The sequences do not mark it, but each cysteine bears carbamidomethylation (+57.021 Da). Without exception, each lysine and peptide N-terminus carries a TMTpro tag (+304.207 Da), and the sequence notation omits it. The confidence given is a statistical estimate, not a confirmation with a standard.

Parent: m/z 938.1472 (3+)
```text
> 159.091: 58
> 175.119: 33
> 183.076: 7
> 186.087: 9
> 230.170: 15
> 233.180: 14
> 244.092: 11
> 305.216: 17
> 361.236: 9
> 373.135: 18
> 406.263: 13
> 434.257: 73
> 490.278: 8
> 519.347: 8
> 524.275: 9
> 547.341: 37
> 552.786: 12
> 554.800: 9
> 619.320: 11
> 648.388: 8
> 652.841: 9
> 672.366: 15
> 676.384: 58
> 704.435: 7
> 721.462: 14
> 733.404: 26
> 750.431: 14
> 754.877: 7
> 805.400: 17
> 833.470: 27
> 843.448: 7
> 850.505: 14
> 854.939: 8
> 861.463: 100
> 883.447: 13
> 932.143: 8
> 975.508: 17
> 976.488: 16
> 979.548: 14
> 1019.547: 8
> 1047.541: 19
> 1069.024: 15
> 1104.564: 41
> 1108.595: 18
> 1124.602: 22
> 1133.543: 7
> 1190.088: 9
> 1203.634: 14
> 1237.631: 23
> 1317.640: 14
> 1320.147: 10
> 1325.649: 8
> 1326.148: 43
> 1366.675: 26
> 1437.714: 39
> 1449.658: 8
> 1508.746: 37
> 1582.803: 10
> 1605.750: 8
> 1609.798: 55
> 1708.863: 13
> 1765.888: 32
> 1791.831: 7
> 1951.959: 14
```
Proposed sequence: EIEGQWGVTAAEEEEENKR
Estimated confidence: near certain
Next best: none
Chemical formula: C108[13C]14H192N28[15N]4O43 | Calculated mass: 2811.4172 Da | Error: +0.9 ppm | Intensity explained: 81% | Protein's organism: Homo sapiens | Measured neutral mass: 2811.420 Da
Peak identities: [(861.463, "b5"), (434.257, "b1"), (676.384, "b3"), (159.091, "Imm-W"), (1609.798, "y11"), (1104.564, "b7"), (1437.714, "y9"), (547.341, "b2"), (1508.746, "y10"), (175.119, "y1"), (1765.888, "y13"), (833.470, "a5"), (1366.675, "y8"), (733.404, "b4"), (1237.631, "y7"), (1047.541, "b6"), (373.135, "internal-EEN"), (1108.595, "y6"), (305.216, "intact tag"), (805.400, "y11^2"), (976.488, "y14^2"), (1069.024, "y16^2"), (721.462, "y3"), (979.548, "y5"), (1951.959, "y14"), (1203.634, "b8"), (850.505, "y4"), (406.263, "a1"), (883.447, "y13^2"), (1708.863, "y12"), (619.320, "y7^2"), (244.092, "internal-EN"), (186.087, "internal-GQ"), (1190.088, "y18^2"), (361.236, "y3^2"), (554.800, "y6^2"), (932.143, "p-H2O^3"), (1019.547, "a6"), (854.939, "y12^2"), (519.347, "a2"), (490.278, "y5^2"), (648.388, "a3"), (1133.543, "y17^2"), (704.435, "y3-NH3"), (754.877, "y10^2"), (843.448, "b5-H2O")]

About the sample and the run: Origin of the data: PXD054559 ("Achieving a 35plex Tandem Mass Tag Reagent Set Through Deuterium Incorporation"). The biological source of the sample is Homo sapiens. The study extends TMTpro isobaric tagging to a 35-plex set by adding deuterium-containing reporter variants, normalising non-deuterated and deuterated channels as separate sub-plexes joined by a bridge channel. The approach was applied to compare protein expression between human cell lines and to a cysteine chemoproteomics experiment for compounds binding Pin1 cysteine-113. Experimental condition: material: cells. Protease: trypsin. Ion dissociation was performed by HCD.